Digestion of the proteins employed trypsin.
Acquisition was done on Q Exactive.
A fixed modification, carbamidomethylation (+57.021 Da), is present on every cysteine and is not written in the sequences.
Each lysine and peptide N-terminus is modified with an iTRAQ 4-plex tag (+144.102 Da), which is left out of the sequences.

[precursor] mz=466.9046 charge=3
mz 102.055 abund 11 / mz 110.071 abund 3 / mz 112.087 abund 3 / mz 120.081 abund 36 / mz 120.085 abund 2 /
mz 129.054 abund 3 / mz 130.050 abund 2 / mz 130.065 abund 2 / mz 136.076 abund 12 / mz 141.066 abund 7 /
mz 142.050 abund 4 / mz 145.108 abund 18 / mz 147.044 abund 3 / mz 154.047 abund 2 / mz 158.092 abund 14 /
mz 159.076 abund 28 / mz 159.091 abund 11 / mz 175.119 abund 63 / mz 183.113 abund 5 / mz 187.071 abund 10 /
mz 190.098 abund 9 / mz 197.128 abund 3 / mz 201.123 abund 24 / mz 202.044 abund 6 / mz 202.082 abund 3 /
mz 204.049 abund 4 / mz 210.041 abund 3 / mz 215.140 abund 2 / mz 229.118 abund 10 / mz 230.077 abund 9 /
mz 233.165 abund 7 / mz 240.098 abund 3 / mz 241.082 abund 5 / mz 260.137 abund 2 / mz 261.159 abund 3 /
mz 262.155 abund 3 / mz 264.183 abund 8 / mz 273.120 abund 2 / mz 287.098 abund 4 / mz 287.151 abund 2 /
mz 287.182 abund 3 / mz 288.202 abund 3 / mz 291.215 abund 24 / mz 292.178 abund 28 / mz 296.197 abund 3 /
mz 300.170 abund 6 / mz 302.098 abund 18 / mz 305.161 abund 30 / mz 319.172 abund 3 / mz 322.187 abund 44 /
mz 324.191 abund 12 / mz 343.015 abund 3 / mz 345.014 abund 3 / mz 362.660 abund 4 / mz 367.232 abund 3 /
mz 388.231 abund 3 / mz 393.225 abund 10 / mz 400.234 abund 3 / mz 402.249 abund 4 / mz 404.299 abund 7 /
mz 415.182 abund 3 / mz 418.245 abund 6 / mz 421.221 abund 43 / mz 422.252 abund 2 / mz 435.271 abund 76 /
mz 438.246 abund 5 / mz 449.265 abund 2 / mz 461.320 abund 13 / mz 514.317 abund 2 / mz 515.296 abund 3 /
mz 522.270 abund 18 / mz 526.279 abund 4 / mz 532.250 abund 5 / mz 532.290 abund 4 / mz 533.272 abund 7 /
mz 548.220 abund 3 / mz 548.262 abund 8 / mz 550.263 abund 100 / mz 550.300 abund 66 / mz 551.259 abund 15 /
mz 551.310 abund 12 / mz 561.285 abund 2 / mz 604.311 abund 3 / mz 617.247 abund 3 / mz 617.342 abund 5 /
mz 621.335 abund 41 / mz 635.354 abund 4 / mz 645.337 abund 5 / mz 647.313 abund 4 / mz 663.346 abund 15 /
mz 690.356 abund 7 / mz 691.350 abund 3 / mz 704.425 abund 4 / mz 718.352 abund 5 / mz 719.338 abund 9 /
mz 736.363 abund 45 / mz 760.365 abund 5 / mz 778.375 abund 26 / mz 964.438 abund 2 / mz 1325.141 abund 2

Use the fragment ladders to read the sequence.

Given a precursor m/z of 466.9046 and a charge of 3+, the neutral mass equals 1397.692 Da.

y series from the C-terminal end, starting value H2O + H+ (19.018):
y1 175.119: +156.101 = R
y2 322.187: +147.068 = F
y3 435.271: +113.084 = L/I
y4 550.300: +115.029 = D
y5 621.335: +71.035 = A
y6 736.363: +115.028 = a mass that would fit D
From the last y ion to the whole peptide (MH+): 662.34 = a gap, left open

The b series is read from the N-terminus and starts from a proton (1.007):
b1 292.178: +291.171 = F with the terminal +144.10
b2 421.221: +129.043 = E
b3 550.263: +129.042 = E
b4 663.346: +113.083 = L/I
b5 778.375: +115.029 = a mass that would fit D
b? 964.438: +186.063 = a gap that could be W, or A + D, or E + G
Final b -> MH+ less water: 416.25 = a gap, left open

Together the steps give FEEL[115.029 Da]ADLFR, with each open stretch written as its mass. Leu and Ile weigh the same, so both are written L.

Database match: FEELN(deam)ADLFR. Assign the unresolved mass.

N(deam) weighs 115.027, for the gap of 115.029.
Total: 1397.695 Da calculated, 1397.692 Da from the precursor.

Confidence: 99%
Peak assignments:
b3	550.26
y3	435.27
y4	550.30
y1	175.12
y6	736.36
y2	322.19
b2	421.22
y5	621.34
Imm-F	120.08
y2-NH3	305.16
int. N(deam)A-CO	159.08
b1	292.18
b5	778.38
int. LN(deam)-CO	201.12
a3	522.27
int. N(deam)AD	302.10
whole tag	145.11
b4	663.35
y1-NH3	158.09
Imm-E	102.06
int. LN(deam)	229.12
int. N(deam)A	187.07
a2	393.23
y6-NH3	719.34
a1	264.18
y4-NH3	533.27
int. LF-CO	233.17
y3-NH3	418.25
b5-H2O	760.37
b3-H2O	532.25
y6-H2O	718.35
b4-H2O	645.34
y4-H2O	532.29
a4	635.35
Imm-R-NH3	112.09
int. LF	261.16
int. LN(deam)AD	415.18
y5-NH3	604.31
b7	964.44